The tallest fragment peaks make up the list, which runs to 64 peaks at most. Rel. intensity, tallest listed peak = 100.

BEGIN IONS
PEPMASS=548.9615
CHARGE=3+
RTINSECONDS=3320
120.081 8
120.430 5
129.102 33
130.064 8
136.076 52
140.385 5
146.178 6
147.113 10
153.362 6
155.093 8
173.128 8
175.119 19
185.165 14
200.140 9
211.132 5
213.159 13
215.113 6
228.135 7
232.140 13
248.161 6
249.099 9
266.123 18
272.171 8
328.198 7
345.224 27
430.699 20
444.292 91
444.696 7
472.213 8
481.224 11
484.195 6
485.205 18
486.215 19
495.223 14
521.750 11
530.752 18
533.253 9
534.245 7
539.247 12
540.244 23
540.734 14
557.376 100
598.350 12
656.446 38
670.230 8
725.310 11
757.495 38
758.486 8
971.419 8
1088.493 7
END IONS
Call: HQSKDEYTVIVIGR
Match probability: 0.99
Chemical formula: C72H117N21O23 | Theoretical neutral mass: 1643.8631 Da | Mass error: -0.3 ppm | Bonds covered: 9 of 13 | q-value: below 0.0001 | Species: Bacillus atrophaeus | Precursor neutral mass: 1643.863 Da | Residues the ladder does not order: H1-Q2, S3-E6
Peaks accounted for:
136.076	immonium Y
175.119	y1
185.165	int VI-CO
213.159	int VI
215.113	y2-NH3
232.140	y2
249.099	b2-NH3
266.123	b2
328.198	y3-NH3
345.224	y3
444.292	y4
444.696	b7²⁺
486.215	b8-H2O²⁺
495.223	b8²⁺
557.376	y5
656.446	y6
725.310	b6
757.495	y7
971.419	b8-H2O
1088.493	b9

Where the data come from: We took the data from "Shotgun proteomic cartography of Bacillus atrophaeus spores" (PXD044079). organism=Bacillus atrophaeus ATCC 9372. Recorded for this sample: strain: ATCC 9372; material: spores; extract: SDS-PAGE single band, trypsin digest. Proteolytic enzyme: trypsin. MS instrument: Q Exactive HF.